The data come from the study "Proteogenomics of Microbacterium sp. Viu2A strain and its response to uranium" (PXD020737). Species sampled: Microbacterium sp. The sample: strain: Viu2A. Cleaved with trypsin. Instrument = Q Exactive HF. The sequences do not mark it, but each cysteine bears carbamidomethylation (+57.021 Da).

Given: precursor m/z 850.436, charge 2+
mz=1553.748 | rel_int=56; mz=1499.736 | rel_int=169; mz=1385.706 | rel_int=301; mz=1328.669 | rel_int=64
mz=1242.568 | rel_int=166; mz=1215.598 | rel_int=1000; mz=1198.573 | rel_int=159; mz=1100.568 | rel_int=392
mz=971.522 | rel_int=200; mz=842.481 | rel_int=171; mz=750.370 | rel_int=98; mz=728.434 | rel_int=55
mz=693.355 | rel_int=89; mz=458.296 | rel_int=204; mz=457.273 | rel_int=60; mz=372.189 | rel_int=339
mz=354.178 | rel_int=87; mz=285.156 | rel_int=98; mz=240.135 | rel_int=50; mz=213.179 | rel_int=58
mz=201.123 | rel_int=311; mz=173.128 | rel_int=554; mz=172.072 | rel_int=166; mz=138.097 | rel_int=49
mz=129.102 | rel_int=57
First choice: SLNGIDEENNRPTLK
Confidence: 99%
Other candidates: -
Matched intensity: 96%; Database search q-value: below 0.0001; Neutral mass: 1698.857 Da; Residues the ladder does not order: S1-L2, N10-R11, P12-L14
Interpreted peaks: {"y10": 1215.60, "a2": 173.13, "y9": 1100.57, "b4": 372.19, "b2": 201.12, "y12": 1385.71, "y4": 458.30, "y8": 971.52, "y7": 842.48, "y13": 1499.74, "int(NG)": 172.07, "b11": 1242.57, "y10-NH3": 1198.57, "int(LNG)": 285.16, "y13++": 750.37, "y12++": 693.36, "b4-H2O": 354.18, "y11": 1328.67, "y1-H2O": 129.10, "b14": 1553.75, "y6": 728.43}